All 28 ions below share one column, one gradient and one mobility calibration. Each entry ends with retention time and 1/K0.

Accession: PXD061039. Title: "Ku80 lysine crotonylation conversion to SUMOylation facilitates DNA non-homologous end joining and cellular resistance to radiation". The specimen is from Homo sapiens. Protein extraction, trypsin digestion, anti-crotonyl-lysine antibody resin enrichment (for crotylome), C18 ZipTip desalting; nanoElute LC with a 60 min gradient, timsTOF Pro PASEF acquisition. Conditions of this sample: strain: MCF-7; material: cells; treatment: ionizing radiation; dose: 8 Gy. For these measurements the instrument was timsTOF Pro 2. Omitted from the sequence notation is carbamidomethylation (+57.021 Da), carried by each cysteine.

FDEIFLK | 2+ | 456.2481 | 42.2 min | 0.819
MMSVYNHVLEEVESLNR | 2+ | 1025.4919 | 67.8 min | 1.208
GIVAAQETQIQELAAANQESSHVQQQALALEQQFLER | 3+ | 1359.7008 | 80.1 min | 1.215
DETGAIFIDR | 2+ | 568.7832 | 34.9 min | 0.898
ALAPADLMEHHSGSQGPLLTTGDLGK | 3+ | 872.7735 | 46.9 min | 1.033
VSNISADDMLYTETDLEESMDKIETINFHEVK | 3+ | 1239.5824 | 78.6 min | 1.202
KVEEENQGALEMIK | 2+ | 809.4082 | 20.6 min | 1.033
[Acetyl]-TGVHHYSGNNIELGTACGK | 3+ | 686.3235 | 19.9 min | 0.874
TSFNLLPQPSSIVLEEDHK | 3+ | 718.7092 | 61.0 min | 0.953
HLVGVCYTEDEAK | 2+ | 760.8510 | 16.5 min | 1.038
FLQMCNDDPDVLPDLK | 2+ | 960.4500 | 62.0 min | 1.159
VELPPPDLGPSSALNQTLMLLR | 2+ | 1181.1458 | 83.4 min | 1.313
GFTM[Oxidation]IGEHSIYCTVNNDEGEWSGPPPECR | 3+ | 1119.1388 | 48.1 min | 1.061
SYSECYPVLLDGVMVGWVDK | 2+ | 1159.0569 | 81.8 min | 1.275
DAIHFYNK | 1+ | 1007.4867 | 13.3 min | 1.198
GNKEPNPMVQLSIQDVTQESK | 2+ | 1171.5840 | 43.8 min | 1.273
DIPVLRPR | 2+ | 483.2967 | 20.5 min | 0.860
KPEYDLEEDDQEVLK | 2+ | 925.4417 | 28.2 min | 1.123
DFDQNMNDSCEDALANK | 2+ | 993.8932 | 28.9 min | 1.149
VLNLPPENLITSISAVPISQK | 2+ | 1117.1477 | 79.6 min | 1.268
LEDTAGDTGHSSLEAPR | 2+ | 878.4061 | 10.7 min | 1.091
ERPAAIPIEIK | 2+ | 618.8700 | 27.0 min | 0.944
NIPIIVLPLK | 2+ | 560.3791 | 70.5 min | 0.892
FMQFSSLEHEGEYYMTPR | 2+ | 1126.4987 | 55.4 min | 1.270
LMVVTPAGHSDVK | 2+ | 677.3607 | 16.6 min | 1.018
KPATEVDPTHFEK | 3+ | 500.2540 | 9.7 min | 0.815
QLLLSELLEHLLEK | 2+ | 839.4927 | 87.4 min | 1.137
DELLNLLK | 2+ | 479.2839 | 58.1 min | 0.829